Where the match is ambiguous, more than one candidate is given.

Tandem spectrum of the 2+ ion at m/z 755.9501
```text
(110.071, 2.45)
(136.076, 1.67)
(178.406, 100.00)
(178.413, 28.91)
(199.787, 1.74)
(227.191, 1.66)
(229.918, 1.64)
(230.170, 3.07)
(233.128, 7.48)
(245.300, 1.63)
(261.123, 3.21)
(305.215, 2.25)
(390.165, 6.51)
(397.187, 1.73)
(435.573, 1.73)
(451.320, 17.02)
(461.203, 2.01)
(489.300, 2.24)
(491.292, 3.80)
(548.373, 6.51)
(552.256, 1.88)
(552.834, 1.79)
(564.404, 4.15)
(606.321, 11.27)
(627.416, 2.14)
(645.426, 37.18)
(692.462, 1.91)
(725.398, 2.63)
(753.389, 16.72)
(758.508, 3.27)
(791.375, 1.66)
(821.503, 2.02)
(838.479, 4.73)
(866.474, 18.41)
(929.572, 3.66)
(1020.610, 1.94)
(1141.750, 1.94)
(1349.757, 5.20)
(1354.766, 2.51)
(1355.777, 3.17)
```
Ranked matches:
1) (+304.21)-WDFLPPK(+304.21) - high
Modifications: a TMTpro tag on the N-terminus and a TMTpro tag on K7 | Formula: C62[13C]14H113N11[15N]4O16 | Theoretical neutral mass: 1509.8841 Da | Matched intensity: 39% | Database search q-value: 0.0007 | Cleavage: one end was not made by the enzyme | Stretches of unproven order: none
Peak annotations: y1 at 451.320 | y2 at 548.373 | y3 at 645.426 | y4 at 758.508 | y6 at 1020.610 | b1 at 491.292 | b2 at 606.321 | b3 at 753.389 | b4 at 866.474 | y3-18 at 627.416 | a3 at 725.398 | a4 at 838.479 | tag ion at 305.215

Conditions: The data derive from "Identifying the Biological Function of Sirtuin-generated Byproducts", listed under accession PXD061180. The analysed material came from Homo sapiens. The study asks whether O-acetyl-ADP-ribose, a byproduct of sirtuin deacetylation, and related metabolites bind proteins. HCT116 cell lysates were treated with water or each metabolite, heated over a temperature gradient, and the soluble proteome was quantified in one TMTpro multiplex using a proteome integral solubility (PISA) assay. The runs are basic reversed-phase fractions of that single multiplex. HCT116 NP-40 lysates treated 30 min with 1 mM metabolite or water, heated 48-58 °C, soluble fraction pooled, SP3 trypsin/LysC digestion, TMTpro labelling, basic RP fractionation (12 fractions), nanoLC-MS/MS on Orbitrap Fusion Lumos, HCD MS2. For digestion, trypsin was used. MS instrument: Orbitrap Fusion Lumos | fragmentation: HCD.